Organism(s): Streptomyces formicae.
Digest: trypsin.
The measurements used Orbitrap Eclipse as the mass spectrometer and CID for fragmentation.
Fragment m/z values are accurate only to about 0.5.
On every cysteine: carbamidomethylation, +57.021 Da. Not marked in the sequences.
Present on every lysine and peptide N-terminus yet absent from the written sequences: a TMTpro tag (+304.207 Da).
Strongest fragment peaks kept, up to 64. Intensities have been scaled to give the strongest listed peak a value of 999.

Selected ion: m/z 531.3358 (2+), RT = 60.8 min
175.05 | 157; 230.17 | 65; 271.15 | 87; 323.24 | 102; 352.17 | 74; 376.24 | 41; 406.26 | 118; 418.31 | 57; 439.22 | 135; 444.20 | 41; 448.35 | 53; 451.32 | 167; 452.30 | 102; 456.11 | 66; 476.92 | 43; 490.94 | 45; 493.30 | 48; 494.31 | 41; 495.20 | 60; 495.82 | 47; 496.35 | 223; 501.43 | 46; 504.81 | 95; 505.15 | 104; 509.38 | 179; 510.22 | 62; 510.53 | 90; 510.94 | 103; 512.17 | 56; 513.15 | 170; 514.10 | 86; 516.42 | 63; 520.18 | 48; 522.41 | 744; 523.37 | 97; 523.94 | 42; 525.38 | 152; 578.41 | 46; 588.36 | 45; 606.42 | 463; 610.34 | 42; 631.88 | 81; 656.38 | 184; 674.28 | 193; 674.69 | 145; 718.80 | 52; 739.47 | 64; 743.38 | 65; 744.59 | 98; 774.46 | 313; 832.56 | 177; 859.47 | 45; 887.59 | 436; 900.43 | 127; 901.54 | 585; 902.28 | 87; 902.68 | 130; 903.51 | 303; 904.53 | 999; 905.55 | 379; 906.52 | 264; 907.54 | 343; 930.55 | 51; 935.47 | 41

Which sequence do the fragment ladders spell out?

Precursor neutral mass is 1060.657 Da (m/z 531.3358, charge state 2+).

Take a proton (1.007) as the start and read the b series from the N-terminus:
b1 406.26: +405.25 = T with the terminal +304.21
b2 493.30: +87.04 = S
b3 606.42: +113.12 = L/I
b5 774.46: +168.04 = possibly A + P (order not shown)
b6 887.59: +113.13 = L/I
Going from the last b ion to the whole peptide (MH+ minus water): 156.06 = R

Together the steps give TSL<gap 168.04>LR, with each open stretch written as its mass. I and L are not distinguished.

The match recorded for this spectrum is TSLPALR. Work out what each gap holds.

- PA: calculated 168.090, observed 168.04
The peptide's calculated mass is 1060.657 Da.

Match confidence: 0.90
Fragment assignments: 175.05 is y1, 271.15 is y2-17, 406.26 is b1, 439.22 is y4-17, 493.30 is b2, 522.41 is precursor-18^2, 578.41 is a3, 588.36 is b3-18, 606.42 is b3, 656.38 is y6, 774.46 is b5, 887.59 is b6